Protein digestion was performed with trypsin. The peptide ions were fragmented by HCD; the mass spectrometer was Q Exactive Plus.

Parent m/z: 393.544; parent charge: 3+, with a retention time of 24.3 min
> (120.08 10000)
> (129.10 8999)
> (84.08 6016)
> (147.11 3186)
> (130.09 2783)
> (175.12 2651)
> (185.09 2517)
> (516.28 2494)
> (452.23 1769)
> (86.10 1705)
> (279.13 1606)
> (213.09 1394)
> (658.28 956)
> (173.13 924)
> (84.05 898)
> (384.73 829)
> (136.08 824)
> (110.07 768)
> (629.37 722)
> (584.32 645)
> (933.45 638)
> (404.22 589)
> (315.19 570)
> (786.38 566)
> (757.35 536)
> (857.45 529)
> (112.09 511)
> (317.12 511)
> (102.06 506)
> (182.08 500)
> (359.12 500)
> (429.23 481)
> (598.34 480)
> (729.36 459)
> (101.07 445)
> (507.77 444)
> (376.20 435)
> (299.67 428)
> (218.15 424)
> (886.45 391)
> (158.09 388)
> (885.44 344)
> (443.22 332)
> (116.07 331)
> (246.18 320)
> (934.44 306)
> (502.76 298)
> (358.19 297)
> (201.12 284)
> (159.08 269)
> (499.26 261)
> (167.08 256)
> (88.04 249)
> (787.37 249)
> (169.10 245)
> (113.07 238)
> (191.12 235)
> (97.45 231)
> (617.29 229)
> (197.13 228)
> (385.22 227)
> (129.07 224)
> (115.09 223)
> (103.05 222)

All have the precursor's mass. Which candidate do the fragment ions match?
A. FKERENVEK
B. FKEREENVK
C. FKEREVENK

B, which is FKEREENVK.

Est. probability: 99%
Peaks accounted for:
ion	m/z
imm E-H2O	84.05
imm K-NH3	84.08
imm E	102.06
imm R-NH3	112.09
imm F	120.08
y1-H2O+	129.10
y1-NH3+	130.09
y1+	147.11
y2+	246.18
y7-H2O++	443.22
y7++	452.23
y8-NH3++	507.77
y8++	516.28
y7-H2O+	885.44
b7+	933.45